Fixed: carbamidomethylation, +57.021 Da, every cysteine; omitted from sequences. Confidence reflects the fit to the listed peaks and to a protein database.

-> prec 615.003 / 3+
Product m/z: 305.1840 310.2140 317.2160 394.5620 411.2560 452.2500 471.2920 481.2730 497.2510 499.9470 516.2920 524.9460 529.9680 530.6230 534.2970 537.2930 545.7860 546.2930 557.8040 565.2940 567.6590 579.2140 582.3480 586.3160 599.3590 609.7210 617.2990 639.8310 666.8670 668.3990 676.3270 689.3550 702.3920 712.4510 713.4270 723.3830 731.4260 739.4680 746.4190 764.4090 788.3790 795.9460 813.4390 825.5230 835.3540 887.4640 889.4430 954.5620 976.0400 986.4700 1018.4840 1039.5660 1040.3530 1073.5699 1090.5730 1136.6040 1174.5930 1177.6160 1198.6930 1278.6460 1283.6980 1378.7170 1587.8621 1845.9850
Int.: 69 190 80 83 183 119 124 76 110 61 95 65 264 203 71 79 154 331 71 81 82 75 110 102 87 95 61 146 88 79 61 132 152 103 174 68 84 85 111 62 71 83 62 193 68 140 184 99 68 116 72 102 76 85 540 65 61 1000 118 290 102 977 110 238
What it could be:
* WLVISLLEDEQ(+0.98)LEVR: long shot
* VHQYFNVELIQPGAVK isolated at M+1: long shot
* WLVISLLEDEQLEVR(+0.98): long shot
Neutral mass: 1841.987 Da
Peak labels for the leading candidate: 889.4430 = y7, 1018.4840 = y8, 599.3590 = b5, 712.4510 = b6, 825.5230 = b7, 954.5620 = b8

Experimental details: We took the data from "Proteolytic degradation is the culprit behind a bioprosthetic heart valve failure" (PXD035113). Sample species: Homo sapiens. The proteins were cleaved with trypsin. Spectrometer: maXis.